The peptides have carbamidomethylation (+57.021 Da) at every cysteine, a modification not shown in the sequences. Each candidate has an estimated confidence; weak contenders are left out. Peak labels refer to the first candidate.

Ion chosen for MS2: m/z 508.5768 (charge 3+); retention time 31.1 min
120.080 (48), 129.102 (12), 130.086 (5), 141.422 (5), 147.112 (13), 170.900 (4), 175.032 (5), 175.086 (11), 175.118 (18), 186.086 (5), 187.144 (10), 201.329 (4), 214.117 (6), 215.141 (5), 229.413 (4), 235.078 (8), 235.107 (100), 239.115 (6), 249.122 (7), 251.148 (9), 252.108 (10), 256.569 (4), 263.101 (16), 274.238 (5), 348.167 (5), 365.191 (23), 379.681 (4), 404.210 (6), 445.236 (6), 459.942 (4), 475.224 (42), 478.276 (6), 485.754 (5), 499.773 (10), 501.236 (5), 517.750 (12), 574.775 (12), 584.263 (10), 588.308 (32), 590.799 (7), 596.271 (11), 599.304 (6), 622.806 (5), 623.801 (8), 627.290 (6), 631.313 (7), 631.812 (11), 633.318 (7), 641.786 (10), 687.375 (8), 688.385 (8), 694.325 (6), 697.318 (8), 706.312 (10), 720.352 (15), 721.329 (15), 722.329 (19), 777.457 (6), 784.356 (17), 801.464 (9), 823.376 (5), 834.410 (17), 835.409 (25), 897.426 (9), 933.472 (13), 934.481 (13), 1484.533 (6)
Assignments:
* 120.080 = imm(F)
* 129.102 = y1-H2O
* 130.086 = y1-NH3
* 147.112 = y1
* 235.107 = a2
* 263.101 = b2
* 365.191 = int. LNH
* 478.276 = int. LNHL
* 485.754 = y9-CH4SO^2+
* 517.750 = y9^2+
* 574.775 = y10^2+
* 596.271 = y5
* 622.806 = y11-NH3^2+
* 627.290 = b5
* 631.313 = y11^2+
* 633.318 = y6-CH4SO
* 697.318 = y6
* 720.352 = y7-CH4SO
* 784.356 = y7
* 897.426 = y8
Match: DFLNHLSTSTNM[+15.9949]K
P(correct): 0.99
PTMs: oxidation on M12
Formula: C64H102N18O23S
Precursor error: -0.0 ppm
Explained intensity: 43%
Bond coverage: 8 of 12
Organism: Caenorhabditis elegans

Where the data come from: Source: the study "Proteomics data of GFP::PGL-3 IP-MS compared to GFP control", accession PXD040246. Sample source (organism): Caenorhabditis elegans. Conditions of this sample: material: embryos; treatment: heat stress (26 °C); extract: GFP-Trap immunoprecipitation. The digesting enzyme was trypsin. Which instrument and fragmentation? Orbitrap Exploris 480 and HCD.